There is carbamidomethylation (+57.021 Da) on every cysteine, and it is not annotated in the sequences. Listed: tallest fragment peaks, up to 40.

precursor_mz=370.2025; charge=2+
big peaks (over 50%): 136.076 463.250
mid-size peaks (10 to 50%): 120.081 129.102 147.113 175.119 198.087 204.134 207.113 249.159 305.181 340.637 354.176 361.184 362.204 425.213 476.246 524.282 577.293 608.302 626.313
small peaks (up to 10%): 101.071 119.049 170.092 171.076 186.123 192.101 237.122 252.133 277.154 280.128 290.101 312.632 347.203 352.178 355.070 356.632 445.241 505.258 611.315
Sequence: LYTGTGK
How sure: 99%
Elemental formula: C33H54N8O11
Error: -1.0 ppm
Backbone bonds with an ion: 6 of 6
Taxon: Marchantia polymorpha
Peak identities: 129.102 [y(1)-H2O] | 136.076 [imm(Y)] | 147.113 [y(1)] | 186.123 [y(2)-H2O] | 204.134 [y(2)] | 249.159 [a(2)] | 277.154 [b(2)] | 305.181 [y(3)] | 362.204 [y(4)] | 445.241 [y(5)-H2O] | 463.250 [y(5)] | 608.302 [y(6)-H2O] | 626.313 [y(6)]

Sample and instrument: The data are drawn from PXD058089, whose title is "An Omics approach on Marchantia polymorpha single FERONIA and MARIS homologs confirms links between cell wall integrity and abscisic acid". Source species: Marchantia polymorpha. The study compares Marchantia polymorpha knock-down mutants of the FERONIA homolog (Mpfer-1) and the MARIS homolog (Mpmri-1) with wild-type Tak-1 and Tak-2 by transcriptomics and proteomics. It asks how these cell wall integrity components regulate defense and abscisic acid responses. Sample details: run type: fraction series; material: thallus with rhizoids; pooled conditions: Tak-1, Tak-2, Mpfer-1, Mpmri-1; extract: strong cation exchange fractionation; fraction: SCX fraction 5. Peptides were generated by digestion with trypsin. How were the spectra acquired? On Q Exactive Plus, using HCD.